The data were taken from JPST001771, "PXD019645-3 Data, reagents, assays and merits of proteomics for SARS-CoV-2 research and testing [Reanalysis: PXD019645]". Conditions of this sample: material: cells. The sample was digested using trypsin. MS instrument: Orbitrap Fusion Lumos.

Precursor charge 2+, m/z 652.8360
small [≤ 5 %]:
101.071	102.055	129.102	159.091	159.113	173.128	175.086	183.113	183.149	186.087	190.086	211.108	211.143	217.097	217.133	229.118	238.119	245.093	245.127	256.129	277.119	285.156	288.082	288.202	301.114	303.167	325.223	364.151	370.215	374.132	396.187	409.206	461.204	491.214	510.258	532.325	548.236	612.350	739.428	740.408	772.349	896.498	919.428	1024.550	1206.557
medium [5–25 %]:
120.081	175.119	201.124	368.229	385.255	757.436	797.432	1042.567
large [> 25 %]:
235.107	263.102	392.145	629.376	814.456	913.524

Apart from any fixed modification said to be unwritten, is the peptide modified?
No reportable modification.

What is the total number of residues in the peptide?
Length: 11 residues.

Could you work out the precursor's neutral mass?
By the relation M = (m/z − 1.00728) × 2, M is 1303.657 Da.

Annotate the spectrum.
{"y1 +R": 175.12, "y2 +L": 288.20, "y3 +P": 385.26, "y4 +F": 532.33, "y5 +P": 629.38, "y6 +Q": 757.44, "y7 +G": 814.46, "y8 +V": 913.52, "y9 +E": 1042.57, "b2 +DF": 263.10, "b3 +E": 392.15, "b4 +V": 491.21, "b5 +G": 548.24, "y3-NH3": 368.23, "y5-NH3": 612.35, "y6-NH3": 740.41, "y7-NH3": 797.43, "y8-NH3": 896.50, "y9-H2O": 1024.55, "b2-H2O": 245.09, "b3-H2O": 374.13, "a2": 235.11, "a3": 364.15, "int(PL-CO)": 183.15, "int(GQ)": 186.09, "int(EV-CO)": 201.12, "int(EV-H2O)": 211.11, "int(PL)": 211.14, "int(PF-CO)": 217.13, "int(EV)": 229.12, "int(PF)": 245.13, "int(FE)": 277.12, "int(VGQ)": 285.16, "immonium Q": 101.07, "immonium E": 102.06, "immonium F": 120.08}

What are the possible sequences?
DFEVGQPFPLR, probability 99%

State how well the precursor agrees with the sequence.
The deviation from the calculated m/z of 652.8353 is +1.0 ppm.

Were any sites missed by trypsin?
Zero.

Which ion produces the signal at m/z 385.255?
mz=385.255; ion=y3; description=the last 3 residues (PLR), charge 1+